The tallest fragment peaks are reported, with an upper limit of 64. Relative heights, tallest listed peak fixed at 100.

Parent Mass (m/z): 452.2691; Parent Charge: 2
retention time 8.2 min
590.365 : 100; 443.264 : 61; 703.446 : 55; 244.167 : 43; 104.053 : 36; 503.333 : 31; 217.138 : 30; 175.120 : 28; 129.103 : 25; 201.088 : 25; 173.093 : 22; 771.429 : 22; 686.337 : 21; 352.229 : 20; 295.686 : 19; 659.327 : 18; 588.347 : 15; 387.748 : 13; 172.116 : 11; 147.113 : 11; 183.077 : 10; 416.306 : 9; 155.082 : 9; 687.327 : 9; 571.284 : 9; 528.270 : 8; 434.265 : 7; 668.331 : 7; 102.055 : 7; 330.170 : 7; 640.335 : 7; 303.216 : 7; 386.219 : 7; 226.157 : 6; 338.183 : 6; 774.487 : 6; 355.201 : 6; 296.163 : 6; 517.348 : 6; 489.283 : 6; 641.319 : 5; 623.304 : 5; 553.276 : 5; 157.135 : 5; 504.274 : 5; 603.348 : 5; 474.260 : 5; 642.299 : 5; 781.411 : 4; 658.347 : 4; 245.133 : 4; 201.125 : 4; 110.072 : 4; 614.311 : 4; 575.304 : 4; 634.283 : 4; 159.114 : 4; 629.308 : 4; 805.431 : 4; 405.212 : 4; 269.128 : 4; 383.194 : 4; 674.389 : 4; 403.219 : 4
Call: EALSSLKR
Posterior probability: 0.99
Error: +5.7 ppm | Intensity explained: 49% | Protein: Antitoxin (DEACI_0484, A0A8S0WVT3) | Taxon: Acididesulfobacillus acetoxydans | Stretches of unproven order: S5-L6
Fragment annotation:
a1 102.055
a2 173.093
y1 175.120
b2-H2O 183.077
b2 201.088
internal LS 201.125
y5(2+) 295.686
b3-H2O 296.163
y2 303.216
y6(2+) 352.229
b4-H2O 383.194
y7(2+) 387.748
prec-H2O(2+) 443.264
y4 503.333
y5 590.365
y6 703.446
y7 774.487

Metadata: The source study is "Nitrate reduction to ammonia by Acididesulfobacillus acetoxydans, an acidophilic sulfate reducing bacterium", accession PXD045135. Sample: Acididesulfobacillus acetoxydans. Sample details: strain: DSM 29876; material: cells; medium: anoxic basal medium with glycerol and yeast extract; time: mid-exponential phase; treatment: nitrate as electron acceptor (20 mM nitrate). The peptides come from proteins digested with trypsin. Setup: Orbitrap Exploris 480, HCD.